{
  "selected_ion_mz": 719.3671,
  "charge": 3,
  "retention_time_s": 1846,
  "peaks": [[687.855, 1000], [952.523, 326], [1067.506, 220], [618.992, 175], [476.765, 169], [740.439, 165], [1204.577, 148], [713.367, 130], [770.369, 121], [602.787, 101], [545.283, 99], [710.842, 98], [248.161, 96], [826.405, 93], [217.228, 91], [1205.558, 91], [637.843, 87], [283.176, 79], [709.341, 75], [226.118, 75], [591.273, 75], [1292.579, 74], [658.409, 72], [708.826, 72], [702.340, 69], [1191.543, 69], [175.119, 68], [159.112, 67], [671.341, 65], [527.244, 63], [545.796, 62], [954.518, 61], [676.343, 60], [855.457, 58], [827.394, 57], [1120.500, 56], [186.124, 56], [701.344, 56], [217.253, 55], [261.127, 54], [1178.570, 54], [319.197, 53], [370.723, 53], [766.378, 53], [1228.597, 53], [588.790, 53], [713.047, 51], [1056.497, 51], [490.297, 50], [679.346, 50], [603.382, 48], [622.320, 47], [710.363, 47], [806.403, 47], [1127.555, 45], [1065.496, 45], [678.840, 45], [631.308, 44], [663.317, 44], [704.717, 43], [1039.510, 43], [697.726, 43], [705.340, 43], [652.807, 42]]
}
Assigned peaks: 175.12: y1, 490.30: y4, 603.38: y5, 740.44: y6, 370.72: y6 2+, 855.46: y7, 952.52: y8, 476.77: y8 2+, 806.40: y14 2+, 618.99: y16 3+, 770.37: b7, 1067.51: b10, 1204.58: b11, 602.79: b11 2+, 708.83: b13 2+, 186.12: y3-H2O 2+, 159.11: a2, 1039.51: a10, 713.37: prec-H2O 3+
Plausible peptides: {"SVDSRPQPAEHPDHLTITR": 0.99}
PTMs: none
Calculated monoisotopic mass: 2155.0770 Da
Precursor mass error: +1.1 ppm
Intensity explained: 36%
Bonds covered: 10 of 18
Measured neutral mass: 2155.079 Da

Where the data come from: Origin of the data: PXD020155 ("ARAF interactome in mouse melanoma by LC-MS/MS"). Source species: Mus musculus. Sample conditions: strain: NRAS-mutated mouse melanoma cells; material: cultured melanoma cells; medium: HAM F-12 with 10% fetal bovine serum; extract: anti-ARAF immunoprecipitation, on-bead tryptic digest. Protein cleavage by trypsin. Spectra were recorded on Q Exactive HF-X using HCD fragmentation.